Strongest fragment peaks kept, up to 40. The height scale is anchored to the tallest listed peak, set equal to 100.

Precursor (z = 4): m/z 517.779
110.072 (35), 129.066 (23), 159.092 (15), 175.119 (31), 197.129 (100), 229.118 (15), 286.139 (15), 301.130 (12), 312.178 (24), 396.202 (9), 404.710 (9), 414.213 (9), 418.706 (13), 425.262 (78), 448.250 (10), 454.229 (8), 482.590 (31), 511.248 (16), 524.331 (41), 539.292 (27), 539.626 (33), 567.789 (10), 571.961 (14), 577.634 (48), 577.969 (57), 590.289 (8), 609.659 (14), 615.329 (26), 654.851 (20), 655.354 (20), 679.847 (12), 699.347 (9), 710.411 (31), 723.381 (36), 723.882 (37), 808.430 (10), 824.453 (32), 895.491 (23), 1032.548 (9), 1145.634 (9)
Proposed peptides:
* (pyro)-QILDGIHYLHANWVLHR, 0.99
Formula: C97H142N28O23; Observed mass: 2067.087 Da; Residues whose order the peaks leave open: Q1-I2, G5-I6
Identified fragments:
110.072: immonium H
159.092: immonium W
175.119: y1
197.129: a2
229.118: int. LD
286.139: int. LDG
301.130: int. HY
312.178: y2
414.213: int. IHY
425.262: y3
448.250: y7^2
482.590: y11^3
524.331: y4
539.292: y13^3
539.626: y13^3 13C
577.634: y14^3
577.969: y14^3 13C
615.329: y15^3
654.851: y10^2
655.354: y10^2 13C
679.847: b12^2
710.411: y5
723.381: y11^2
723.882: y11^2 13C
808.430: y13^2
824.453: y6
895.491: y7
1032.548: y8
1145.634: y9

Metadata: Species of origin: Homo sapiens. Peptide fragmentation: HCD.